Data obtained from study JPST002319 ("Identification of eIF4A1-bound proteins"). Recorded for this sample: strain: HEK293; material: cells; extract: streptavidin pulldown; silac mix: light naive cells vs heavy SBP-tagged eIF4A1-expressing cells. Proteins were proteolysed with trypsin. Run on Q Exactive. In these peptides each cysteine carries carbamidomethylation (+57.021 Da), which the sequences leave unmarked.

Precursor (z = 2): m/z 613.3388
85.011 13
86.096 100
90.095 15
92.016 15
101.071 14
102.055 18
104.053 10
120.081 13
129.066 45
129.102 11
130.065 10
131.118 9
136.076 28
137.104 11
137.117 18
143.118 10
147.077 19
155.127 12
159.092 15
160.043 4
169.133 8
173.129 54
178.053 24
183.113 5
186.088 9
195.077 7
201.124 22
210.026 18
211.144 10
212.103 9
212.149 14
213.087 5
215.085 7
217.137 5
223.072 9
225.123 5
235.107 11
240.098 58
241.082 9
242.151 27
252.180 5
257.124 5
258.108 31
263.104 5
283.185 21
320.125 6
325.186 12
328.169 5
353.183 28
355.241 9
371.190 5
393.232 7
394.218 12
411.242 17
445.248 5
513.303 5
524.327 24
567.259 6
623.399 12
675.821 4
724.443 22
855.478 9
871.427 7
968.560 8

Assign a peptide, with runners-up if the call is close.
EQLMTVLQAGK[Label:13C(6)15N(2)]
Posterior probability: 99%

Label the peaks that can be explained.
86.096 imm. L/I, 101.071 imm. Q, 102.055 a1, 104.053 imm. M, 129.066 AG internal, 137.117 y1-18, 155.127 y1, 173.129 TV-28 internal, 183.113 TV-18 internal, 201.124 TV internal, 212.149 y2, 240.098 b2-18, 241.082 b2-17, 242.151 QL internal, 257.124 QAG internal, 258.108 b2, 283.185 y3, 353.183 b3-18, 371.190 b3, 393.232 y4-18, 394.218 y4-17, 411.242 y4, 445.248 LMTV internal, 524.327 y5, 623.399 y6, 724.443 y7, 855.478 y8, 968.560 y9

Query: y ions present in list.
y1, y2, y3, y4, y5, y6, y7, y8 and y9.

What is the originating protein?
Myb-binding protein 1A (MYBBP1A, Q9BQG0), residues 758 to 768.

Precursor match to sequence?
The theoretical m/z is 613.3387, which gives an error of +0.2 ppm.